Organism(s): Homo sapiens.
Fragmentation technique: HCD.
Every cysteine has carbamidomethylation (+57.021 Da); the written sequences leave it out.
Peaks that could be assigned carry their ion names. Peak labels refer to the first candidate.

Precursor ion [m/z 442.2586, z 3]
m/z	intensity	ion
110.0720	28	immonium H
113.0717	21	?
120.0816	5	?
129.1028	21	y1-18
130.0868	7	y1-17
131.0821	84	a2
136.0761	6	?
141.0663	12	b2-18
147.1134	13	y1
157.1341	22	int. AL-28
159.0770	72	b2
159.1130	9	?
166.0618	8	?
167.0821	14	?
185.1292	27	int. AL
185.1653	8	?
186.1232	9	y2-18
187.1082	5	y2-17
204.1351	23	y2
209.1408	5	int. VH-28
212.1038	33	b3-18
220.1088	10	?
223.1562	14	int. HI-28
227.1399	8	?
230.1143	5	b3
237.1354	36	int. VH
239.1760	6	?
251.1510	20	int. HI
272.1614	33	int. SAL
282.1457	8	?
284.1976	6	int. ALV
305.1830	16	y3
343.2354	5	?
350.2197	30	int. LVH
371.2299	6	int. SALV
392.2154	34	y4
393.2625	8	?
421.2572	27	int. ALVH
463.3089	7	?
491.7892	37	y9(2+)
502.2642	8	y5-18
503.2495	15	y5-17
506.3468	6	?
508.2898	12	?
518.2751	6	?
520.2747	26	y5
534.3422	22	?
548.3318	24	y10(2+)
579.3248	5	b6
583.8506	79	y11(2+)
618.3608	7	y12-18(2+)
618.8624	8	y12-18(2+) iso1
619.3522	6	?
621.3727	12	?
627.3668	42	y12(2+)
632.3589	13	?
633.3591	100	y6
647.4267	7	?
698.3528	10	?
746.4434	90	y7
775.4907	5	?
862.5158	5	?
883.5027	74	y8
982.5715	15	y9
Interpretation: ASALVHILQSTGK
How sure: 99%
Alternative assignments: none close
Modifications: none
Error: +2.2 ppm
Stretches of unproven order: none